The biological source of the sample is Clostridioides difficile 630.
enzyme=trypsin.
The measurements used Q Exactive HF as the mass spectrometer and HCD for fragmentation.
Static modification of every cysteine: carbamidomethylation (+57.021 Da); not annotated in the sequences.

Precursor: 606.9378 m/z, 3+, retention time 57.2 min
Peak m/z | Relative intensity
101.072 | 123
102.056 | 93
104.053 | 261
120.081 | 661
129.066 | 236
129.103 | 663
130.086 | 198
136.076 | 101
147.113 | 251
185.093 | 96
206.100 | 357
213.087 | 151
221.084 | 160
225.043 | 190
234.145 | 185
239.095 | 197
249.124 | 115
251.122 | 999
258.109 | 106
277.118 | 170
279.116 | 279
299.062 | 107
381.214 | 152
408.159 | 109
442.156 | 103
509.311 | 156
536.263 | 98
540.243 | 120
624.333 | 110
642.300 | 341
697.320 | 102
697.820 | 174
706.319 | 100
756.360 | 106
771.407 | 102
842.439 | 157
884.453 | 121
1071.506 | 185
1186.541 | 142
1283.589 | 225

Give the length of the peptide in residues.
Number of residues: 16.

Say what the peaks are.
y1 147.113
y2 234.145
y3 381.214
y4 509.311
y5 624.333
y6 771.407
y7 842.439
y10 1071.506
y10^2+ 536.263
y11 1186.541
y12 1283.589
y12^2+ 642.300
y13^2+ 706.319
b2 279.116
b3 408.159
y1-18 129.103
y1-17 130.086
y13-18^2+ 697.320
y13-17^2+ 697.820
a2 251.122
internal PD-28 185.093
internal PD 213.087
internal FE-28 249.124
internal EQ 258.109
internal FE 277.118
internal PDGGD 442.156
immonium Q 101.072
immonium E 102.056
immonium M 104.053
immonium F 120.081

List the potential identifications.
- MFEQPDGGDAFDKFSK 99%

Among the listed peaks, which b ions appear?
b2 and b3.

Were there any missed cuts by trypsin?
Missed cleavages: 1; C-terminal to K13.